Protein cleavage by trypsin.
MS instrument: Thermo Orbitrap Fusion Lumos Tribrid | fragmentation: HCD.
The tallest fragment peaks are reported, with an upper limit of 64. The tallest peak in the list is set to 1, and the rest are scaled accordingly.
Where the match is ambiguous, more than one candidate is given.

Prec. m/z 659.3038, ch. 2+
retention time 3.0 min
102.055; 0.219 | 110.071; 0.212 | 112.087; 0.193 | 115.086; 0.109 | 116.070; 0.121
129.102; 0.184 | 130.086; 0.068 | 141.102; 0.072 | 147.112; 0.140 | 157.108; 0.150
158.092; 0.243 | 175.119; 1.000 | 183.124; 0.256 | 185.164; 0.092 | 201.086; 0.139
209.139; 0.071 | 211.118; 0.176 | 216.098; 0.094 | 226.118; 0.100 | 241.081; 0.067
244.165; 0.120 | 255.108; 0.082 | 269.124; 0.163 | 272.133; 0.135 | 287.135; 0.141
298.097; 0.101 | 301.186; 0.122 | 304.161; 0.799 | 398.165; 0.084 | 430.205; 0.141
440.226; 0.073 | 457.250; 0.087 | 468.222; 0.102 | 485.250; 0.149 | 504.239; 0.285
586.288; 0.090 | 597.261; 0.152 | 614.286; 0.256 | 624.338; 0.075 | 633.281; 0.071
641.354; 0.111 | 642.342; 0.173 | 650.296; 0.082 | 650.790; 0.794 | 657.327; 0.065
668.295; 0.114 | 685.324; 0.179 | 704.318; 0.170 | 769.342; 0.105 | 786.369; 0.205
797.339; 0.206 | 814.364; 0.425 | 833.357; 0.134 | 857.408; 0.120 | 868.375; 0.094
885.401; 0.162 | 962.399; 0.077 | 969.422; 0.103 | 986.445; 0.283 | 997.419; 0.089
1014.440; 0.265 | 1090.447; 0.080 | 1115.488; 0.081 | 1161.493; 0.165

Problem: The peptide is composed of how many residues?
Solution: 11 amino acid residues.

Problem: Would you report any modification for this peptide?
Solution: No, nothing to report.

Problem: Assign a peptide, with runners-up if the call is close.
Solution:
1. RAQEEAEAEER (confident, 99%)

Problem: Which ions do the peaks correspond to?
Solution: imm E 102.06 | imm R-NH3 112.09 | y1-H2O 157.11 | y1-NH3 158.09 | y1 175.12 | int EA 201.09 | b2-NH3 211.12 | y2-NH3 287.14 | y2 304.16 | a4 457.25 | b4-NH3 468.22 | b4 485.25 | y4 504.24 | a5 586.29 | b5-NH3 597.26 | b5 614.29 | y5 633.28 | prec-H2O^2+ 650.30 | prec-NH3^2+ 650.79 | a6 657.33 | b6-NH3 668.30 | b6 685.32 | y6 704.32 | a7 786.37 | b7-NH3 797.34 | b7 814.36 | y7 833.36 | a8 857.41 | b8-NH3 868.38 | b8 885.40 | y8 962.40 | a9 986.45 | b9-NH3 997.42 | b9 1014.44 | y9 1090.45 | y10 1161.49

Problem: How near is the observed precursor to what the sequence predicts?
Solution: Calculation gives m/z 659.3051, hence an error of -2.0 ppm.